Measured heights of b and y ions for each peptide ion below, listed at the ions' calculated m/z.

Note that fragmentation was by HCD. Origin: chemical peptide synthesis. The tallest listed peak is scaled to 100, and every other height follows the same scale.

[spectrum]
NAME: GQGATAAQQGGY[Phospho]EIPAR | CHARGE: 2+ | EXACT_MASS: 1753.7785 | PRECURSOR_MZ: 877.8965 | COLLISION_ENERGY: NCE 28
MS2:
<mz>343.209</mz><i>100</i> y3
<mz>942.408</mz><i>76</i> y8
<mz>1269.562</mz><i>61</i> y11
<mz>1340.599</mz><i>35</i> y12
<mz>1441.647</mz><i>21</i> y13
<mz>885.387</mz><i>13</i> y7
<mz>456.293</mz><i>11</i> y4
<mz>1412.584</mz><i>11</i> b14
<mz>186.087</mz><i>10</i> b2
<mz>243.109</mz><i>10</i> b3
<mz>557.268</mz><i>9</i> b7
<mz>314.146</mz><i>8</i> b4
<mz>486.231</mz><i>8</i> b6
<mz>813.385</mz><i>8</i> b9
<mz>1198.525</mz><i>8</i> y10
<mz>685.326</mz><i>7</i> b8
<mz>785.357</mz><i>7</i> y15++
<mz>1569.706</mz><i>7</i> y15
<mz>175.119</mz><i>6</i> y1
<mz>585.336</mz><i>6</i> y5
<mz>1070.467</mz><i>6</i> y9
<mz>415.194</mz><i>5</i> b5
<mz>721.327</mz><i>5</i> y13++
<mz>828.365</mz><i>5</i> y6
<mz>1299.500</mz><i>5</i> b13
<mz>635.285</mz><i>4</i> y11++
<mz>599.766</mz><i>3</i> y10++
<mz>246.156</mz><i>2</i> y2
<mz>870.406</mz><i>2</i> b10
<mz>670.803</mz><i>1</i> y12++
<mz>1170.458</mz><i>1</i> b12

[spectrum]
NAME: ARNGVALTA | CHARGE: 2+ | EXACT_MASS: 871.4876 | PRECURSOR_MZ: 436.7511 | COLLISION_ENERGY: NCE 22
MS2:
<mz>682.399</mz><i>100</i> b7
<mz>191.103</mz><i>63</i> y2
<mz>392.227</mz><i>34</i> b8++
<mz>569.315</mz><i>30</i> b6
<mz>341.703</mz><i>11</i> b7++
<mz>498.278</mz><i>11</i> b5
<mz>783.447</mz><i>8</i> b8
<mz>304.187</mz><i>4</i> y3
<mz>285.161</mz><i>3</i> b6++

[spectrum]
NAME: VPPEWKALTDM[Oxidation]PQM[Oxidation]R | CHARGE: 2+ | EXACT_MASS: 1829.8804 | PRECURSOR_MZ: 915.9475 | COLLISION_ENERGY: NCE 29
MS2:
<mz>866.413</mz><i>100</i> y14++
<mz>197.128</mz><i>25</i> b2
<mz>1094.497</mz><i>17</i> y9
<mz>694.301</mz><i>16</i> y5
<mz>1634.766</mz><i>15</i> y13
<mz>817.887</mz><i>14</i> y13++
<mz>609.303</mz><i>13</i> b5
<mz>423.224</mz><i>10</i> b4
<mz>910.376</mz><i>10</i> y7
<mz>1023.460</mz><i>9</i> y8
<mz>1222.592</mz><i>9</i> y10
<mz>547.266</mz><i>8</i> y4
<mz>1137.594</mz><i>8</i> b10
<mz>808.435</mz><i>7</i> b7
<mz>921.519</mz><i>7</i> b8
<mz>737.398</mz><i>6</i> b6
<mz>175.119</mz><i>5</i> y1
<mz>704.839</mz><i>3</i> y11++
<mz>809.328</mz><i>3</i> y6
<mz>1408.671</mz><i>3</i> y11
<mz>294.181</mz><i>2</i> b3
<mz>691.345</mz><i>2</i> b12++
<mz>1022.567</mz><i>2</i> b9
<mz>1284.629</mz><i>1</i> b11

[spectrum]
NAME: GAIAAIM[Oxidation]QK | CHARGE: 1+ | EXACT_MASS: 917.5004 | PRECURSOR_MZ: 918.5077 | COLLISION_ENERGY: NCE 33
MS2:
<mz>384.224</mz><i>100</i> b5
<mz>422.207</mz><i>66</i> y3
<mz>313.187</mz><i>36</i> b4
<mz>497.308</mz><i>26</i> b6
<mz>535.291</mz><i>25</i> y4
<mz>242.150</mz><i>22</i> b3
<mz>606.328</mz><i>19</i> y5
<mz>275.171</mz><i>15</i> y2
<mz>677.365</mz><i>14</i> y6
<mz>644.344</mz><i>8</i> b7
<mz>147.113</mz><i>4</i> y1
<mz>772.402</mz><i>3</i> b8
<mz>790.449</mz><i>3</i> y7